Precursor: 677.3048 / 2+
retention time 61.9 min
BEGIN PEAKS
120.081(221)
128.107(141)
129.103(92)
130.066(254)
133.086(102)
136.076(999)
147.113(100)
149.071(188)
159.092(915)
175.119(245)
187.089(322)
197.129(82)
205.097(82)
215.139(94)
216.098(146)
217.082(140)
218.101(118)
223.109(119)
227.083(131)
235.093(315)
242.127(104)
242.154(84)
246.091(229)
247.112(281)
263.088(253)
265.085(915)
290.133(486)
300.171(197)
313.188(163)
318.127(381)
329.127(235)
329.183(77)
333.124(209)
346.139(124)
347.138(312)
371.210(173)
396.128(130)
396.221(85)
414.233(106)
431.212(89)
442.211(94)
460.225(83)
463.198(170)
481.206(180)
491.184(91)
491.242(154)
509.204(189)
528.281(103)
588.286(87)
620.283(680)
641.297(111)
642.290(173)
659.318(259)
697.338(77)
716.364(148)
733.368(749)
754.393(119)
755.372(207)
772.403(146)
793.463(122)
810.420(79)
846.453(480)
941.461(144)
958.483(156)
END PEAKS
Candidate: MNTLQAIWMMD
Confidence: 0.99
Modified residues: none | Precursor mass error: +1.7 ppm | Share of listed intensity explained: 34% | Bonds covered: 8 of 10 | From protein: Heat shock protein 75 kDa, mitochondrial (TRAP1, Q12931) | Residues: 292-302 | Organism: Homo sapiens | Observed mass: 1352.595 Da | Cleavage: one end was not made by the enzyme | Order not fixed by the main ion series: M1-N2, M10-D11
Interpreted peaks:
W immonium	159.092
y2	265.085
b3	347.138
b6	659.318
b3-H2O	329.127
b2	246.091
b7-NH3	755.372
internal-AIW	371.210
b6-NH3	642.290
internal-LQA	313.188
b8	958.483
b7	772.403
b8-NH3	941.461
y3	396.128
b7-H2O	754.393
internal-TLQA	414.233
b4-H2O	442.211
internal-IWM	431.212
b5	588.286
b4	460.225
internal-NTL	329.183

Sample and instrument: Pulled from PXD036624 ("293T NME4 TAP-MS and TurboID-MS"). Sample species: Homo sapiens. Conditions of this sample: strain: HEK293T; material: cells; treatment: bait: NME4. The protease here was trypsin. MS instrument: Q Exactive HF | fragmentation: HCD.